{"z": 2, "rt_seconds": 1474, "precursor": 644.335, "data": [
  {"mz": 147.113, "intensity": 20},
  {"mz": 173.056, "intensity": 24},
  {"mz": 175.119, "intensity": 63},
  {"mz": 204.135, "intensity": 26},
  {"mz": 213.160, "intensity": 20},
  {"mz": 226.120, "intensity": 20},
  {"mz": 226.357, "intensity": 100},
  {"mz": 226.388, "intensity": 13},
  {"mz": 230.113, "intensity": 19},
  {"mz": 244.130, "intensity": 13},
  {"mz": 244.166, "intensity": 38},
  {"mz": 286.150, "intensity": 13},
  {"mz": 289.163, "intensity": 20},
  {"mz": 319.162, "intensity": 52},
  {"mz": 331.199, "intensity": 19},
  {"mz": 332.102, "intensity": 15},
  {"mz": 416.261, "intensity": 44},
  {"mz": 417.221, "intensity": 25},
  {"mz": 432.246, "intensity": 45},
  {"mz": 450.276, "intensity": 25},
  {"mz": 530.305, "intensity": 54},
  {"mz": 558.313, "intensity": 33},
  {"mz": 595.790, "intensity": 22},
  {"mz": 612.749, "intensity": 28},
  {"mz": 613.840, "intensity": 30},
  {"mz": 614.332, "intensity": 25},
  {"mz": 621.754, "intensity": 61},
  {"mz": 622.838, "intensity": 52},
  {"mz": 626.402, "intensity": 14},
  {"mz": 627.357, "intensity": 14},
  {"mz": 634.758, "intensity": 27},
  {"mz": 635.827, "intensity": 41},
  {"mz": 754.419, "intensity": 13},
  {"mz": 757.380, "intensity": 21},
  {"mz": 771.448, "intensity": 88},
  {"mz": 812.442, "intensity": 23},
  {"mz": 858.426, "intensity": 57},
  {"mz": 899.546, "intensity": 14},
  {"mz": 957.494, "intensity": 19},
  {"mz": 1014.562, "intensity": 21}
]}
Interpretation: [Carbamyl]-ETDKQILQNR, 0.85
Elemental formula: C52H90N18O20 | Theoretical neutral mass: 1286.6579 Da | Matched intensity: 33% | Bond coverage: 8 of 9 | Protein match: Unconventional myosin-VI (MYO6, Q9UM54) | Order not fixed by the main ion series: Q5-I6
Peak assignments: [(173.056, "b1"), (175.119, "y1"), (289.163, "y2"), (417.221, "y3"), (450.276, "y7²⁺"), (530.305, "y4"), (558.313, "y9²⁺"), (635.827, "precursor-NH3²⁺"), (754.419, "y6-NH3"), (771.448, "y6"), (899.546, "y7"), (1014.562, "y8")]

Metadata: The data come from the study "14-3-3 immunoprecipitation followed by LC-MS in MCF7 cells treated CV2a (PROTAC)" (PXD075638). Sample species: Homo sapiens. Sample details: strain: MCF7; material: cells; extract: pan-14-3-3 immunoprecipitation. Digestion protease: trypsin. For these measurements the instrument was Orbitrap Exploris 480 and fragmentation was done by HCD.